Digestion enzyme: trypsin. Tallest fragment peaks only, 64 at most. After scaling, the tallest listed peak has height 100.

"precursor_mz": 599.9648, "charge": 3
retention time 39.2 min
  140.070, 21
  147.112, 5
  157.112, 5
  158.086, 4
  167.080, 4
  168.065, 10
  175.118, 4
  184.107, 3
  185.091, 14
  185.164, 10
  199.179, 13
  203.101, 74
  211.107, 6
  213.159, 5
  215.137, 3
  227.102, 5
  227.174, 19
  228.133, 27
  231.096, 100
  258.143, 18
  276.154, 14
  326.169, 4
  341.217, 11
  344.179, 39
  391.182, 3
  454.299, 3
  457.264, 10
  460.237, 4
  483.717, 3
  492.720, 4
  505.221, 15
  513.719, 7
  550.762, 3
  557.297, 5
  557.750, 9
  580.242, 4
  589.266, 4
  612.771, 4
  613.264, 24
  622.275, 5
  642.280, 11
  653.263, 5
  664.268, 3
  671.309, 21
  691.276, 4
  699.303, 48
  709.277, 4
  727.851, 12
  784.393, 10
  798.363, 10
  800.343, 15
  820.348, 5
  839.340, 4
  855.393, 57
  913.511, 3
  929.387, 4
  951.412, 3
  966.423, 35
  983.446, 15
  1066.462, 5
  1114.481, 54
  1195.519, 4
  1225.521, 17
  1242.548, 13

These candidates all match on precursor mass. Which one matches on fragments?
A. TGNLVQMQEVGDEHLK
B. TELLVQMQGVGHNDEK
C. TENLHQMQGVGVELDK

TELLVQMQGVGHNDEK (B).

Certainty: 0.99
Ions assigned: 147.112: y1; 185.164: internal LV-CO; 199.179: internal LL-CO; 203.101: a2; 213.159: internal LV; 227.174: internal LL; 228.133: internal VQ; 231.096: b2; 258.143: y2-H2O; 276.154: y2; 326.169: b3-H2O; 341.217: internal LVQ; 344.179: b3; 391.182: y3; 454.299: internal LLVQ; 457.264: b4; 483.717: y9-NH3++; 505.221: y4; 557.750: y10++; 612.771: y11-H2O++; 613.264: y11-NH3++; 642.280: y5; 671.309: y12++; 699.303: y6; 727.851: y13++; 784.393: y14++; 798.363: y7; 855.393: y8; 966.423: y9-NH3; 983.446: y9; 1114.481: y10; 1225.521: y11-NH3; 1242.548: y11